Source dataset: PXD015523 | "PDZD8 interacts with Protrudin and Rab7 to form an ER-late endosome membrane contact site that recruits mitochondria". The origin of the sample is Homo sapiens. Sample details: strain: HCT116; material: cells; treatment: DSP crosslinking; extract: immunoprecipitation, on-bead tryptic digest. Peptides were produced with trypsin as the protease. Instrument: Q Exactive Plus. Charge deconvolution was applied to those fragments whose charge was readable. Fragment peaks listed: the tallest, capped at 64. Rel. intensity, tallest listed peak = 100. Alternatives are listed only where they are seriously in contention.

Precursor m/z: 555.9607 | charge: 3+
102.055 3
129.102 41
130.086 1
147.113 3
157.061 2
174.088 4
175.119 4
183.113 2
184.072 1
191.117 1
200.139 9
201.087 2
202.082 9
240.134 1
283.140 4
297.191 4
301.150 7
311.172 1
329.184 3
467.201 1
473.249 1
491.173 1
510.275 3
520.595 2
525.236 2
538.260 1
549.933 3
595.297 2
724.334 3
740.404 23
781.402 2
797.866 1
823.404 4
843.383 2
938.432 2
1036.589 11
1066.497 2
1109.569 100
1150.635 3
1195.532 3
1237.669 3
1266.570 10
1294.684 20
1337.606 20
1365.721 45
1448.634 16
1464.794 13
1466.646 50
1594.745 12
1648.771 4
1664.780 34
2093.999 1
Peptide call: NSVAGSNPAKPGLGSPGR
How sure: secure, 99%
Mods: none | Explained intensity: 30% | Backbone bonds with an ion: 9 of 17 | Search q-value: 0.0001 | From protein: Ankyrin repeat and LEM domain-containing protein 2 (ANKLE2, Q86XL3) | Residues: 900-917 | Species: Homo sapiens | Order taken from the database: N1-S2, P8-K10, P11-L13, G14-G17
Annotation:
102.055 3 unknown
129.102 41 unknown
130.086 1 unknown
147.113 3 unknown
157.061 2 unknown
174.088 4 a_2
175.119 4 y_1
183.113 2 unknown
184.072 1 b_2-H2O
191.117 1 unknown
200.139 9 unknown
201.087 2 unknown
202.082 9 b_2
240.134 1 unknown
283.140 4 b_3-H2O
297.191 4 int. PAK
301.150 7 b_3
311.172 1 unknown
329.184 3 unknown
467.201 1 unknown
473.249 1 y_5
491.173 1 unknown
510.275 3 unknown
520.595 2 unknown
525.236 2 unknown
538.260 1 unknown
549.933 3 unknown
595.297 2 unknown
724.334 3 unknown
740.404 23 y_8
781.402 2 unknown
797.866 1 unknown
823.404 4 unknown
843.383 2 unknown
938.432 2 unknown
1036.589 11 y_11
1066.497 2 unknown
1109.569 100 unknown
1150.635 3 y_12
1195.532 3 unknown
1237.669 3 y_13
1266.570 10 unknown
1294.684 20 y_14
1337.606 20 unknown
1365.721 45 y_15
1448.634 16 unknown
1464.794 13 y_16
1466.646 50 unknown
1594.745 12 unknown
1648.771 4 unknown
1664.780 34 unknown
2093.999 1 unknown